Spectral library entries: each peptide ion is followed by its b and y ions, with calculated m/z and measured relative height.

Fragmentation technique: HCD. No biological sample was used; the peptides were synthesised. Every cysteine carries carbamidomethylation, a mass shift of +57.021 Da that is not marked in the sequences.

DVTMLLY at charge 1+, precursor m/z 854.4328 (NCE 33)
182.081 2 y_1
215.103 16 b_2
295.165 10 y_2
316.150 100 b_3
447.191 46 b_4
560.275 23 b_5
673.359 2 b_6

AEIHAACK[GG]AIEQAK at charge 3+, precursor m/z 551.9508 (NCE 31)
147.113 19 y_1
201.087 32 b_2
218.150 13 y_2
346.208 20 y_3
451.230 21 b_4
475.251 62 y_4
498.240 14 b_8^2
522.267 32 b_5
531.274 13 y_8^2
533.759 21 b_9^2
588.335 100 y_5
593.304 42 b_6
602.311 11 y_10^2
659.372 99 y_6
670.841 49 y_11^2
727.383 31 y_12^2
753.335 33 b_7
791.904 10 y_13^2
901.510 14 y_7
995.473 5 b_8
1066.510 6 b_9
1132.578 6 y_9
1203.615 6 y_10

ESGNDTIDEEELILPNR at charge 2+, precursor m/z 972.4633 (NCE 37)
175.119 26 y_1
217.082 7 b_2
289.162 5 y_2
386.215 100 y_3
388.146 6 b_4
499.299 71 y_4
503.173 11 b_5
604.221 2 b_6
612.383 19 y_5
717.305 2 b_7
725.467 25 y_6
832.332 2 b_8
854.509 17 y_7
983.552 19 y_8
1112.595 25 y_9
1227.622 54 y_10
1340.706 20 y_11
1441.753 11 y_12
1556.780 5 y_13

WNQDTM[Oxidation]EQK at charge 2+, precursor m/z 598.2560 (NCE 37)
147.113 83 y_1
275.171 83 y_2
301.130 60 b_2
404.214 51 y_3
551.249 54 y_4
652.297 100 y_5
767.324 91 y_6
895.383 46 y_7
1009.425 80 y_8
1049.399 9 b_8